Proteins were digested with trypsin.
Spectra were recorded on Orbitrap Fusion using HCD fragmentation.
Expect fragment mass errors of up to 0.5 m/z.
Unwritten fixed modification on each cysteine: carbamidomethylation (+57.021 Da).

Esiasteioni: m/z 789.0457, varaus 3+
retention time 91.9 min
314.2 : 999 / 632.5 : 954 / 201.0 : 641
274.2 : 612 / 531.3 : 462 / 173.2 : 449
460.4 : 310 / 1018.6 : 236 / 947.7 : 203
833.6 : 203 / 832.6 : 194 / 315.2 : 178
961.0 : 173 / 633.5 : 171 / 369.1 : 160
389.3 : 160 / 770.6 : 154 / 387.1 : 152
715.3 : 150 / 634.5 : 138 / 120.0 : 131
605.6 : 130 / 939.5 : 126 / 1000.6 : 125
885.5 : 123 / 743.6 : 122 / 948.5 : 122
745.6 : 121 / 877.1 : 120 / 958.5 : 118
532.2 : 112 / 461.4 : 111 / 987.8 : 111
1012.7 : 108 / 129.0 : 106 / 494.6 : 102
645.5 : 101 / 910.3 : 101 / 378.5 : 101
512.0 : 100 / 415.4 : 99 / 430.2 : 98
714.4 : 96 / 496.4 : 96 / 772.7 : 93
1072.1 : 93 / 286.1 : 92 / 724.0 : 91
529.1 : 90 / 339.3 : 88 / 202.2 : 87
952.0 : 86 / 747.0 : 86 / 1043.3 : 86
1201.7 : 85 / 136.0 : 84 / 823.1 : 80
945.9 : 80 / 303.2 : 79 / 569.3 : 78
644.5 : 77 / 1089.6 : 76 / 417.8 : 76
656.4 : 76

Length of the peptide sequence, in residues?
Residue count: 23.

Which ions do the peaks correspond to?
y2+ at 274.2 | y3+ at 389.3 | y4+ at 460.4 | y5+ at 531.3 | y6+ at 632.5 | y7+ at 745.6 | y8+ at 832.6 | y9+ at 947.7 | y10+ at 1018.6 | y19++ at 961.0 | b2+ at 201.0 | b3+ at 314.2 | y10-H2O+ at 1000.6 | a2+ at 173.2 | y4+ M+1 at 461.4 | y5+ M+1 at 532.2 | y6+ M+1 at 633.5 | y9+ M+1 at 948.5

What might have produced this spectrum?
1) TVLMPDMAAGCSLADSITAADVR, probability 99%